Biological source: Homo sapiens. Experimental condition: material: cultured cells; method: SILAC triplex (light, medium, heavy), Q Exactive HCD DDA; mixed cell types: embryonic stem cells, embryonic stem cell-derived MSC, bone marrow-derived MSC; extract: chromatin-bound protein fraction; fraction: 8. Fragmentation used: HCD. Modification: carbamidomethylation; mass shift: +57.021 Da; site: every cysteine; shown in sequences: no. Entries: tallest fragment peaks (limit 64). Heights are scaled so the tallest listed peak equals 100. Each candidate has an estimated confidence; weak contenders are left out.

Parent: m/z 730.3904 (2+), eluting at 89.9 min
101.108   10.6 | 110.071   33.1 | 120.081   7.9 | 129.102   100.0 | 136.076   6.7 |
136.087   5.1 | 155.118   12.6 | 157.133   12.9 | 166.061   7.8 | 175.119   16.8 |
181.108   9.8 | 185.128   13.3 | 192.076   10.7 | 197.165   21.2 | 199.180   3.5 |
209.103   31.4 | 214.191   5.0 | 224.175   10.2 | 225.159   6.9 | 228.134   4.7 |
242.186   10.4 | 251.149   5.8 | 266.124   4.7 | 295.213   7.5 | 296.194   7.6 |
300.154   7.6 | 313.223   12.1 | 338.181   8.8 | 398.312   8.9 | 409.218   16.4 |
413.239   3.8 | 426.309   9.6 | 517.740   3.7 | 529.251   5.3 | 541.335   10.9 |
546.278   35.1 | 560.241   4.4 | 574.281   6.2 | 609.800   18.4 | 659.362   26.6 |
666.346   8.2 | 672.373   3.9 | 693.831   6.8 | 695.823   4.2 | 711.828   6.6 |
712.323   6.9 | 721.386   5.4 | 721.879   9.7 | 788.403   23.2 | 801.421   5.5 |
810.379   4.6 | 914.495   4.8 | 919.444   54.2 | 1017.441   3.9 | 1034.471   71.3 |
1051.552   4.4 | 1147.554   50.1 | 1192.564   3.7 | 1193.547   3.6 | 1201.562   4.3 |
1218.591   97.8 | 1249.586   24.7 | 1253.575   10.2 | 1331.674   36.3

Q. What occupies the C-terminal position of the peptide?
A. Arginine, i.e. R.

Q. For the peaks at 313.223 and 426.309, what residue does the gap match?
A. gap=113.086; residue=leucine or isoleucine (L/I); residue mass=113.084

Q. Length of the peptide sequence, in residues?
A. A total of 12 residues.

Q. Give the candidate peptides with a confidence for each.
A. KLALDMEIHAYR [0.99]

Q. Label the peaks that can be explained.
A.
a1 101.11
imm(H) 110.07
imm(Y) 136.08
internal LA-28 157.13
y1 175.12
internal HA-28 181.11
internal LA 185.13
internal HA 209.10
a2 214.19
b2-18 224.18
b2-17 225.16
b2 242.19
internal IH 251.15
b3-18 295.21
b3-17 296.19
internal ALD 300.15
b3 313.22
y2 338.18
a4 398.31
y3 409.22
internal LALD 413.24
b4 426.31
y8^2 517.74
y4-17 529.25
b5 541.34
y4 546.28
y9^2 574.28
y10^2 609.80
y5 659.36
y11^2 666.35
b6 672.37
precursor-18^2 721.39
precursor-17^2 721.88
y6 788.40
b7 801.42
b8 914.50
y7 919.44
y8-17 1017.44
y8 1034.47
b9 1051.55
y9 1147.55
y10-17 1201.56
y10 1218.59
y11 1331.67

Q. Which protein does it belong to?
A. Prelamin-A/C (LMNA, P02545), residues 366 to 377.

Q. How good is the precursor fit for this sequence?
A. The expected m/z is 730.3899, making the error +0.6 ppm.

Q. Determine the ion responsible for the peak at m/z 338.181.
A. The annotation at m/z 338.181 is y2, which stands for the last 2 residues (YR), charge 1+.

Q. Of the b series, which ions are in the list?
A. b2, b3, b4, b5, b6, b7, b8 and b9.